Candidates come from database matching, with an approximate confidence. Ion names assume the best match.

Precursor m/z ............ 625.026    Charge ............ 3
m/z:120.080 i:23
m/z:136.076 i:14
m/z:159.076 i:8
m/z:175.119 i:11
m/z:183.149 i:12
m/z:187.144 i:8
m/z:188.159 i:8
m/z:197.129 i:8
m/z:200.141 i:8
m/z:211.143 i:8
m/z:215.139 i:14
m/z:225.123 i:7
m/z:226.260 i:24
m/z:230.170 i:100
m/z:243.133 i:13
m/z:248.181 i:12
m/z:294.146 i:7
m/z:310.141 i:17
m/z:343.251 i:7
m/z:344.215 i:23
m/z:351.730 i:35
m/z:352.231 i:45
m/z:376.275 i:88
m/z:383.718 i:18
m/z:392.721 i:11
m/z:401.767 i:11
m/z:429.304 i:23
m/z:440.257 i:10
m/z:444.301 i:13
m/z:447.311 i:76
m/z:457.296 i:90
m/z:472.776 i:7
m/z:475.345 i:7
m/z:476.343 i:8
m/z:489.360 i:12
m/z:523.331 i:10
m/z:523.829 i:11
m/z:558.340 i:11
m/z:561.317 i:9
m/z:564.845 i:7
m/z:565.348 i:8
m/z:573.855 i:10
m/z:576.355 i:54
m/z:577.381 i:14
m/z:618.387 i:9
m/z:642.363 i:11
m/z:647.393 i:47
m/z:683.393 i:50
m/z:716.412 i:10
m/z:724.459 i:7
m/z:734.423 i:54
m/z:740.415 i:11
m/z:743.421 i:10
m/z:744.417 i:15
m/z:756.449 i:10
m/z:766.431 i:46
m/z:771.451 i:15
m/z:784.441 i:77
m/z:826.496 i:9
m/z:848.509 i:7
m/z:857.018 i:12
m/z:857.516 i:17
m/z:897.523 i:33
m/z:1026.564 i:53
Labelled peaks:
159.076,internal SA
183.149,internal IP-28
187.144,internal TL-28
197.129,internal TL-18
211.143,internal IP
215.139,internal TL
225.123,internal LE-18
230.170,intact tag
243.133,internal LE
344.215,b1
376.275,y1
429.304,a2
447.311,y2
457.296,b2
558.340,y3-18
576.355,y3
647.393,y4
683.393,b4
716.412,y5-18
734.423,y5
756.449,a5
766.431,b5-18
784.441,b5
897.523,b6
1026.564,b7
Proposed sequence: (+229.16)-NIPETLELSAEAK(+229.16)
Est. probability: 0.99
Lower-ranked matches: none in contention
Mods: a TMT 6/10/11-plex tag on the N-terminus and a TMT 6/10/11-plex tag on K13
Monoisotopic mass: 1872.0610 Da
Cleavages seen: 11 of 12
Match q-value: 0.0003
Species: Homo sapiens
Precursor neutral mass: 1872.056 Da
Stretches of unproven order: P3-E4

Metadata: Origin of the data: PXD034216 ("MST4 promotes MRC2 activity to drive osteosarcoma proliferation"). The sample originates from Homo sapiens. Conditions of this sample: strain: SaOS-2; material: osteosarcoma cells; tmt mix: MST4 overexpression and empty vector control, three replicates each. The enzyme used for digestion was trypsin. Instrument = Orbitrap Fusion; fragmentation = HCD.